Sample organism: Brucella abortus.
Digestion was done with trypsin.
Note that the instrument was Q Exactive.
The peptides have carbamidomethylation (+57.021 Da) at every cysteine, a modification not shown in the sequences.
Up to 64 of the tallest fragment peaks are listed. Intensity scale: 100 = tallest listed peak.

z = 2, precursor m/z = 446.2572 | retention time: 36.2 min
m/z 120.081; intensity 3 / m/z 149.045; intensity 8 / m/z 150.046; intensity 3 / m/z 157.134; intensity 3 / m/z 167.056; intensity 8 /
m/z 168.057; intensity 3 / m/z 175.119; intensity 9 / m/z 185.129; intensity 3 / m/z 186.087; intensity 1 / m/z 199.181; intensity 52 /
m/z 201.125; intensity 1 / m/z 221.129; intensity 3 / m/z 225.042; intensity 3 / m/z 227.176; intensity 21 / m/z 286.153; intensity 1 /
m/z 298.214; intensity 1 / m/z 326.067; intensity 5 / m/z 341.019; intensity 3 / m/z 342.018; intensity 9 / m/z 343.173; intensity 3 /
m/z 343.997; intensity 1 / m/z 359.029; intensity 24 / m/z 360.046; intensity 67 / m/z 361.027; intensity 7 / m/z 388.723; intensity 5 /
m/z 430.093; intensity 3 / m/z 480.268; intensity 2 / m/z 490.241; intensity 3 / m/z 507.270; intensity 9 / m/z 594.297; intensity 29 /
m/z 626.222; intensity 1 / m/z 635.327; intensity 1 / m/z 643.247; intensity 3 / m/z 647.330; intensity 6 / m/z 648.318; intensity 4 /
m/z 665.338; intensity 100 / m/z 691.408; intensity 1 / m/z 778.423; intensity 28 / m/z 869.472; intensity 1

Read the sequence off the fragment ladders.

For precursor m/z 446.2572 and charge 2+: neutral mass 890.500 Da.

y series, reading in from the C-terminus, initial value water plus a proton (19.018):
y1 175.119: +156.101 = R
y(n) 507.270: +332.151 = a gap (residues unknown)
y(n) 594.297: +87.027 = S
y(n) 665.338: +71.041 = A
y(n) 778.423: +113.085 = L/I
Between the last y ion and the whole peptide (MH+): 113.08 = L/I

Start at 1.007 (a proton) and follow the b series from the N-terminus:
b2 227.176: +226.169 = a gap consistent with L/I + L/I
b3 298.214: +71.038 = A

What the steps support is LLAS(332.151 Da)R; they leave the rest open. Leu and Ile weigh the same, so both are written L.

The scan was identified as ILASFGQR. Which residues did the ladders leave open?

Gap 332.151 -> FGQ (332.148)
The whole peptide comes to 890.497 Da, against 890.500 measured.

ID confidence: 0.99
Peak assignments: 120.081 is Imm-F; 157.134 is internal-LA-CO; 175.119 is y1; 185.129 is internal-LA; 186.087 is internal-GQ; 199.181 is a2; 227.176 is b2; 286.153 is y2-NH3; 298.214 is b3; 343.173 is y3-NH3; 490.241 is y4-NH3; 507.270 is y4; 594.297 is y5; 647.330 is y6-H2O; 648.318 is y6-NH3; 665.338 is y6; 778.423 is y7